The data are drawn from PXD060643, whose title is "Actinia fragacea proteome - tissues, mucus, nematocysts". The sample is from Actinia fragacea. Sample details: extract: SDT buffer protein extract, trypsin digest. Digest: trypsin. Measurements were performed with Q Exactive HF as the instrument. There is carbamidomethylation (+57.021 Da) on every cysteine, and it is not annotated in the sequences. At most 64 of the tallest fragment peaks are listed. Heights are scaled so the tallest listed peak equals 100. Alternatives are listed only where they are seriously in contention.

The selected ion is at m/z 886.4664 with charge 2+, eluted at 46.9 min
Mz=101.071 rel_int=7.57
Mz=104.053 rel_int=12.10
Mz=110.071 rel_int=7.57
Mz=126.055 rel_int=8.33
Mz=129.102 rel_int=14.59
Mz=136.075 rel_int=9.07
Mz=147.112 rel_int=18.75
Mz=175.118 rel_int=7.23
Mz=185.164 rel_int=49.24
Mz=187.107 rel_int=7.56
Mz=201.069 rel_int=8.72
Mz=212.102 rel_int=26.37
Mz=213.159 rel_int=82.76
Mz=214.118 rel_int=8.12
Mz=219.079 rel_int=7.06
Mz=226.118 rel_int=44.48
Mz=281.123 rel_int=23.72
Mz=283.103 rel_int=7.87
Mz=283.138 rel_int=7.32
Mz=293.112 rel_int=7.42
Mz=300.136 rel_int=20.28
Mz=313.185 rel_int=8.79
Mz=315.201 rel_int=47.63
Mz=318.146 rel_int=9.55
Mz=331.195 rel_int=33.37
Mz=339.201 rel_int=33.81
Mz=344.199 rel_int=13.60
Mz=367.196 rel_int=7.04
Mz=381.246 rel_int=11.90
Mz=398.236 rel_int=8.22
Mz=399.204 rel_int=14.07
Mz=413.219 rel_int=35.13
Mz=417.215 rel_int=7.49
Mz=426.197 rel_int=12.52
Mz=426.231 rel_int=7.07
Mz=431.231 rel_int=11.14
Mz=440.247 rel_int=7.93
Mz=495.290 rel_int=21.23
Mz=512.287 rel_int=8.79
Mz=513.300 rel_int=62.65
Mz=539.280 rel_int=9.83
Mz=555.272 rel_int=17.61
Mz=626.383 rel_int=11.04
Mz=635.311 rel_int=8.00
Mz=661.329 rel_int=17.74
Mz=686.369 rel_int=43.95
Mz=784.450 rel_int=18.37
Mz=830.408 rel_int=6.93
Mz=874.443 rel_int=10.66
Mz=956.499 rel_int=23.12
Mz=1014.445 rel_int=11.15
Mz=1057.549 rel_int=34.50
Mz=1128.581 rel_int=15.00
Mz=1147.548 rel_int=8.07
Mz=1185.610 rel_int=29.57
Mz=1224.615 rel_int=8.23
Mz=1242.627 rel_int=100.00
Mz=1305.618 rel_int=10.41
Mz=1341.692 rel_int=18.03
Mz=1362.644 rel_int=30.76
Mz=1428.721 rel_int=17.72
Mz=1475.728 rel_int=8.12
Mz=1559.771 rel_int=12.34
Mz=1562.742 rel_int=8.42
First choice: VIMSVGGATGDGTLPTPAK
Certainty: near certain, 99%
Next best: none
Formula: C76H130N20O26S
Calculated mass: 1770.9186 Da
Precursor mass error: -0.2 ppm
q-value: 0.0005
Protein match: chitinase (LOC116307000, A0A6P8J0J2)
Residues: 120-138
Observed mass: 1770.918 Da
Order not shown by the fragments: V1-I2, G10-D11, G12-T13, P15-T16, P17-A18
Ion assignments: 1242.627 = y14 | 213.159 = b2 | 513.300 = y5 | 185.164 = a2 | 315.201 = y3 | 413.219 = b4-H2O | 1057.549 = y11 | 1185.610 = y13 | 956.499 = y10 | 495.290 = y5-H2O | 300.136 = int. MSV-H2O | 147.112 = y1 | 784.450 = y8 | 1341.692 = y15 | 1428.721 = y16 | 1128.581 = y12 | 129.102 = y1-H2O | 344.199 = b3 | 1559.771 = y17 | 104.053 = imm. M | 431.231 = b4 | 626.383 = y6 | 318.146 = int. MSV | 512.287 = b5-H2O | 201.069 = int. MS-H2O | 1224.615 = y14-H2O | 398.236 = y4-H2O | 214.118 = int. VGG | 187.107 = int. SV | 219.079 = int. MS | 367.196 = int. PTPA
Likely co-fragmented peptide: NPSLGGTCLNVGCIPSK (2+), giving 212.102 = b2 | 331.195 = y3 | 661.329 = y6 | 874.443 = y8 | 1147.548 = y10 | 1305.618 = y12 | 1362.644 = y13 | 1475.728 = y14